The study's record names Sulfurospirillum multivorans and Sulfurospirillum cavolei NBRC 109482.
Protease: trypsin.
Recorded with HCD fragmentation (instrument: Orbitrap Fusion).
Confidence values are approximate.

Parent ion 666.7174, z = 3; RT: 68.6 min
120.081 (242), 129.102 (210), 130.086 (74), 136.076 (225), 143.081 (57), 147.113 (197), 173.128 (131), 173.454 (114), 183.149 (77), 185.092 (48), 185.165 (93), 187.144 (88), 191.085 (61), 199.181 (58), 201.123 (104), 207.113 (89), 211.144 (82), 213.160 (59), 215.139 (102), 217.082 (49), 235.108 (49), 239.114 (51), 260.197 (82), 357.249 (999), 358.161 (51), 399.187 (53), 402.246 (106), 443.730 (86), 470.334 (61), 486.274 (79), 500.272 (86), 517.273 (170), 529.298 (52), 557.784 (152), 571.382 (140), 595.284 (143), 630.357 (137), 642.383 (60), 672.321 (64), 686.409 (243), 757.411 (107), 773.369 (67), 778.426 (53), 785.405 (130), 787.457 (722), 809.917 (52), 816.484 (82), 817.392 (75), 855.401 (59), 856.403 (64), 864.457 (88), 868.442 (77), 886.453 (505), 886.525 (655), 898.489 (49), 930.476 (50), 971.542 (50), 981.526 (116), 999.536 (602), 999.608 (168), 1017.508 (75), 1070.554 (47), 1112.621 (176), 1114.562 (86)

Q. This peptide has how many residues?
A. Its length is 18 residues.

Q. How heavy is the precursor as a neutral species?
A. 1997.130 Da; that is (m/z − 1.00728) times 3.

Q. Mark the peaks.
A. 147.113 -> y1 +K | 260.197 -> y2 +L | 357.249 -> y3 +P | 470.334 -> y4 +I | 571.382 -> y5 +T | 686.409 -> y6 +D | 787.457 -> y7 +T | 886.525 -> y8 +V | 999.608 -> y9 +I | 215.139 -> b2 +IT | 529.298 -> b5 +KGE | 642.383 -> b6 +L | 757.411 -> b7 +D | 886.453 -> b8 +E | 443.730 -> b8^2+ | 999.536 -> b9 +L | 500.272 -> b9^2+ | 1112.621 -> b10 +I | 129.102 -> y1-18 | 130.086 -> y1-17 | 868.442 -> b8-18 | 981.526 -> b9-18 | 187.144 -> a2 | 971.542 -> a9 | 173.128 -> int VT-28 | 183.149 -> int IP-28 | 185.165 -> int IV-28 | 201.123 -> int VT | 211.144 -> int IP | 213.160 -> int IV | 217.082 -> int TD | 358.161 -> int ELD

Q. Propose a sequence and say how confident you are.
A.
  ITKGELDELIVTDTIPLK | 99%